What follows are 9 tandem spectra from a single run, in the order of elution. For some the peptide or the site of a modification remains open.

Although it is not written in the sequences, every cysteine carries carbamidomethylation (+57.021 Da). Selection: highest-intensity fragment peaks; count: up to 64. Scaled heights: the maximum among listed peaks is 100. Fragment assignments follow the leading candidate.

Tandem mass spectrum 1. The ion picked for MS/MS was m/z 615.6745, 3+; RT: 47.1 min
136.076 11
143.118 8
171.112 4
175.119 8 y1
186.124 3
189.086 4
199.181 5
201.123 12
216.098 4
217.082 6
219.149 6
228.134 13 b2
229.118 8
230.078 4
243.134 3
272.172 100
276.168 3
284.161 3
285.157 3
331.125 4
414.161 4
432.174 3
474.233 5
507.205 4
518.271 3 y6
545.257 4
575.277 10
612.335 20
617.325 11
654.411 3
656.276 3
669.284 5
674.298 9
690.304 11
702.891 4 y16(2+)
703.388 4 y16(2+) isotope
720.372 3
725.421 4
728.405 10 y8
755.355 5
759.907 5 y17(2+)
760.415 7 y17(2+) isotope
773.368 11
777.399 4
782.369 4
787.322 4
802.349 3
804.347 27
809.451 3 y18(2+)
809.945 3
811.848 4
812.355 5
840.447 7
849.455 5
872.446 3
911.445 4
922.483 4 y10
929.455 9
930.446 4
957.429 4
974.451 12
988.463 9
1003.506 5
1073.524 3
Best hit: LNVNGGAIALGHPIGASGAR
ID confidence: probable, 90%
Intensity explained: 13% | Observed mass: 1844.002 Da
Probably mixed in: TDSQLEVVGINDTSDPR, 3+, precursor 615.97. Ions: b2 217.082, y2 272.172, b4 432.174, y4 474.233, b5 545.257, y5 575.277, b6 674.298, y6 690.304, b7 773.368, y7 804.347, b9 929.455, y9 974.451, y10 1073.524

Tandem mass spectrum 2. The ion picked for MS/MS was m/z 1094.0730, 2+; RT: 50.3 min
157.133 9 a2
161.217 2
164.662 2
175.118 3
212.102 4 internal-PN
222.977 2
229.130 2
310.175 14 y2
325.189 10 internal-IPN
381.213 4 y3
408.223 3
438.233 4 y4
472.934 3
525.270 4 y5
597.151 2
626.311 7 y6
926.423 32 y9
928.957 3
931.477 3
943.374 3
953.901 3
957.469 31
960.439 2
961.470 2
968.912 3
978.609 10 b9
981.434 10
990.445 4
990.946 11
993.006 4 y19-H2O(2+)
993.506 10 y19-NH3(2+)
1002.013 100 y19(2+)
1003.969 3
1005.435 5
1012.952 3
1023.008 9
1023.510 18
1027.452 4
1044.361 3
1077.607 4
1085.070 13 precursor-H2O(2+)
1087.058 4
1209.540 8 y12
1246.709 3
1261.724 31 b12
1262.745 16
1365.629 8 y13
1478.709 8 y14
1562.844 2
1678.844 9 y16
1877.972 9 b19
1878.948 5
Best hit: AIPNLTVIRPADGNETSGAYK
ID confidence: confident, 99%
Intensity explained: 63% | Observed mass: 2186.131 Da

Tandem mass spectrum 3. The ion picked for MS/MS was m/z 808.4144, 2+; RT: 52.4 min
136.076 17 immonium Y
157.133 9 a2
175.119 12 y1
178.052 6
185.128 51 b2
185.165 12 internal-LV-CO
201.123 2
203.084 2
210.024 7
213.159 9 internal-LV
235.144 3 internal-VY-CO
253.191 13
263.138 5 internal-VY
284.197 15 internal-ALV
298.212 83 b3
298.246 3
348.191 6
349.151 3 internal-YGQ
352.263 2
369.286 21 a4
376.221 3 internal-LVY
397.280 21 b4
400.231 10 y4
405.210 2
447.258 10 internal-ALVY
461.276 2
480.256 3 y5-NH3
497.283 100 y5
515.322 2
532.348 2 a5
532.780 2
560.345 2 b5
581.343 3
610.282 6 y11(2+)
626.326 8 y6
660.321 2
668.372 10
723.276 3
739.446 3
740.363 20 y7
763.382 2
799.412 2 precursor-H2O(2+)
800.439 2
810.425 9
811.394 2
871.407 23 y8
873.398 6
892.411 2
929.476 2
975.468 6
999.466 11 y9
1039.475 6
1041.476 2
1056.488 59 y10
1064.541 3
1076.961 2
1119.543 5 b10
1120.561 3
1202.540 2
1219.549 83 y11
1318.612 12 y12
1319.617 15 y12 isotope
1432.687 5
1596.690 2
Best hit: IALVYGQMNEPPGAR
ID confidence: confident, 99%
Intensity explained: 84% | Observed mass: 1614.814 Da

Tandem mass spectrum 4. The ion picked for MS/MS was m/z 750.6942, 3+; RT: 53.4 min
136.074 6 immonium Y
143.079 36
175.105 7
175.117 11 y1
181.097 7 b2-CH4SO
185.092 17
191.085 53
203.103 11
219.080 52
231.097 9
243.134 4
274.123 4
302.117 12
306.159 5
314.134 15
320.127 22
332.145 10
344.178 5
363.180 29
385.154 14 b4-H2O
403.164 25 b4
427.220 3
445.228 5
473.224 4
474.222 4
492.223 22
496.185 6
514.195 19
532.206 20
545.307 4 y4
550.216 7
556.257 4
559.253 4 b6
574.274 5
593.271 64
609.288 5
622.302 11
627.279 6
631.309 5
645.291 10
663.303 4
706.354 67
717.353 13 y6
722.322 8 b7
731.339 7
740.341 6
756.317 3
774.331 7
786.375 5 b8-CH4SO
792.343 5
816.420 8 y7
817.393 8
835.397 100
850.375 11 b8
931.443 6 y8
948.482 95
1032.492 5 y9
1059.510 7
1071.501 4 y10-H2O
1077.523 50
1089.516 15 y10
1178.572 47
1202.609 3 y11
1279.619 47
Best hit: M[Oxidation]PSAVGYQPTLGTDVGDLQER
ID confidence: probable, 90%
Intensity explained: 14% | Observed mass: 2249.061 Da
Probably mixed in: SMTTELEITEGMR, 2+, precursor 749.35. Ions: b2 219.080, y2 306.159, b3 320.127, y3 363.180, y4 492.223, b5 550.216, y5 593.271, b6 663.303, y6 706.354, b7 792.343, y7 835.397, y8 948.482, y9 1077.523, y10 1178.572, y11 1279.619

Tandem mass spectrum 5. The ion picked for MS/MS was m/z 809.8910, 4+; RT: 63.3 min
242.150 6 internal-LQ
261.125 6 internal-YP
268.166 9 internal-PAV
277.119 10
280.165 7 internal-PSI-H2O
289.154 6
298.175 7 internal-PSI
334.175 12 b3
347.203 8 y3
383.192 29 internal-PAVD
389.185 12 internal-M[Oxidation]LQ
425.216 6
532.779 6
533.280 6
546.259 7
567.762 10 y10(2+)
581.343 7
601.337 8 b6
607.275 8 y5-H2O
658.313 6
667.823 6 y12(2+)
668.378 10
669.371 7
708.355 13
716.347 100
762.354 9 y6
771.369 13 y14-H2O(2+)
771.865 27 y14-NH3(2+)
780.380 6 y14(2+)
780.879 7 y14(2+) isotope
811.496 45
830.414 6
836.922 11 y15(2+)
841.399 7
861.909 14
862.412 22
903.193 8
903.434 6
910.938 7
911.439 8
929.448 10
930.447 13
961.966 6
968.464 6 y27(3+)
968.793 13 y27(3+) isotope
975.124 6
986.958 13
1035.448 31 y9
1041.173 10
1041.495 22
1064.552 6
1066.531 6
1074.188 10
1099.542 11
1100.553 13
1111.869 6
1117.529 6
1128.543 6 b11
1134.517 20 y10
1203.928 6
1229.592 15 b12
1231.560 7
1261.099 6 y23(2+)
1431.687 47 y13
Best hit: GIYPAVDPLDSTSTM[Oxidation]LQPSIVGSEHYDTAR
ID confidence: probable, 90%
Intensity explained: 43% | Observed mass: 3235.535 Da

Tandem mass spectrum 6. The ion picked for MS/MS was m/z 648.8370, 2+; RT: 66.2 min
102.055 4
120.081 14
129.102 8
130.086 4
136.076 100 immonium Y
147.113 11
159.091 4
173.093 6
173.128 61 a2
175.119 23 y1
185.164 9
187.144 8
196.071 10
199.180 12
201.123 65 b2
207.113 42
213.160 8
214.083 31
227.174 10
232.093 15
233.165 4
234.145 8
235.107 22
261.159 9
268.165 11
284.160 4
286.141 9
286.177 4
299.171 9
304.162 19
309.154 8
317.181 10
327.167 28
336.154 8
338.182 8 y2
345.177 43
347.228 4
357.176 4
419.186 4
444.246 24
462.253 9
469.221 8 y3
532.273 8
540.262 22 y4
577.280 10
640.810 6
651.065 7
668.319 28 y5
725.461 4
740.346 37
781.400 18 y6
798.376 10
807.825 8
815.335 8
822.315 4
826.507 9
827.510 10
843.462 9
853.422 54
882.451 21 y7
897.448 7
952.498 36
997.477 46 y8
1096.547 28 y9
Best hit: SLVDTLQAMYR
ID confidence: confident, 99%
Intensity explained: 39% | Observed mass: 1295.659 Da

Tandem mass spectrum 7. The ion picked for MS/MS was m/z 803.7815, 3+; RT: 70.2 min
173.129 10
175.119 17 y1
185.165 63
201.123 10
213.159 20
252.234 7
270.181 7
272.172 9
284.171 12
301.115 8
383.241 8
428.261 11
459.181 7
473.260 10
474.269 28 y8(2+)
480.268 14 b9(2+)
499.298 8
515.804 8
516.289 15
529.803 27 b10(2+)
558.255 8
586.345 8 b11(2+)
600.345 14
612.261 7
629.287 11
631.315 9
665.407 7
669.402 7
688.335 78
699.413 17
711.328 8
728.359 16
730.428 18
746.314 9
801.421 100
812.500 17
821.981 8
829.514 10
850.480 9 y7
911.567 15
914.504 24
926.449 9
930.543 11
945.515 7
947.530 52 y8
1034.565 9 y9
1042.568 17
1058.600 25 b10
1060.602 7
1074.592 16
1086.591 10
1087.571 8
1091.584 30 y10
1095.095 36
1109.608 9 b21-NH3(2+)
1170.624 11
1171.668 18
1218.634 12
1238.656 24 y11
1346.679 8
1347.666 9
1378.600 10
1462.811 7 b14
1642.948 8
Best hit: LPGLIAHQEVLFGSPGQLYTIR
ID confidence: probable, 90%
Intensity explained: 25% | Observed mass: 2408.323 Da

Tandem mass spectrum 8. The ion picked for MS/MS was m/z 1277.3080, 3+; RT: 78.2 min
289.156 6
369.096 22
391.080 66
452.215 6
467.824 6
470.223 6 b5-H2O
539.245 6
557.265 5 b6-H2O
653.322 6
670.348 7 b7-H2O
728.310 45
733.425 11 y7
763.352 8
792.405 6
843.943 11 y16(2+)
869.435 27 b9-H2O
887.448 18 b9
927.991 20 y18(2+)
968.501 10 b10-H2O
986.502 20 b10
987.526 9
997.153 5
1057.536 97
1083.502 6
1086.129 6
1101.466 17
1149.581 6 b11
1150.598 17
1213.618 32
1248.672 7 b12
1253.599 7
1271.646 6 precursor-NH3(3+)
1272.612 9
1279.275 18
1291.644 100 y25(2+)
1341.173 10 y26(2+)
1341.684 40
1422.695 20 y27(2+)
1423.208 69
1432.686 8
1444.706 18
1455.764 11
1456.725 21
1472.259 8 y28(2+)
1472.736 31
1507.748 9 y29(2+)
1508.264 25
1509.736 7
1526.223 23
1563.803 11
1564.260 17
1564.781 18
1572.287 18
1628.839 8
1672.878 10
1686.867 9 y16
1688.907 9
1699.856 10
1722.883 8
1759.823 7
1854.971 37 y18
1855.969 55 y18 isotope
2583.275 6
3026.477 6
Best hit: EGSITSIQAVYVPADDLTDPAPATTFAHLDGTTVLSR
ID confidence: possible, 60%
Competing matches: something else [possible, 40%]
Observed mass: 3828.902 Da

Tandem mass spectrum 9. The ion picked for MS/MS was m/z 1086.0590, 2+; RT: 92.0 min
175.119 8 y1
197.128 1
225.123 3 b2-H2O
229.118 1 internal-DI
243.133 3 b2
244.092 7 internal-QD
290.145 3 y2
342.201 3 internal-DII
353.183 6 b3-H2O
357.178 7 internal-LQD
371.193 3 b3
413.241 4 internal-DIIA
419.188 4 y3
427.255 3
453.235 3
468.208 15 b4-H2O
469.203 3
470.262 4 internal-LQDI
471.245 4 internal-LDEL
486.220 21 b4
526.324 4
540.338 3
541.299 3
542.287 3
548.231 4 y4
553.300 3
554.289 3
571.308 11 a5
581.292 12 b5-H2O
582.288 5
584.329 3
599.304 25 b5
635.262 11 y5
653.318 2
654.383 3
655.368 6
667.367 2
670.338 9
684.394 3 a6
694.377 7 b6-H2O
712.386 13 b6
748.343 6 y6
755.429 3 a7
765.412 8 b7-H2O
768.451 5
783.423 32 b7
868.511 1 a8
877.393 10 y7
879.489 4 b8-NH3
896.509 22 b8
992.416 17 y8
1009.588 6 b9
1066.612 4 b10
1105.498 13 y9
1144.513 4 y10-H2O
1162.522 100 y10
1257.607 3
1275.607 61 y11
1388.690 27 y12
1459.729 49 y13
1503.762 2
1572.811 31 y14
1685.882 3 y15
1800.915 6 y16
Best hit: ELQDIIAILGLDELSEEDR
ID confidence: confident, 99%
Intensity explained: 90% | Observed mass: 2170.103 Da

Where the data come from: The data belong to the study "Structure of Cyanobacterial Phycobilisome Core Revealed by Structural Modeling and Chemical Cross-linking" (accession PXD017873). organism=Synechocystis sp. PCC 6803 substr. GT-S. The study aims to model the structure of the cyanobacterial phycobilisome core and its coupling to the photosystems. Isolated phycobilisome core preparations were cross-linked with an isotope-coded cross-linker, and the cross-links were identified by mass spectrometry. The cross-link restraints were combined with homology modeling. The sample: treatment: BS3 chemical cross-linking. Enzyme used for proteolysis: trypsin. Analysis was carried out on Q Exactive HF.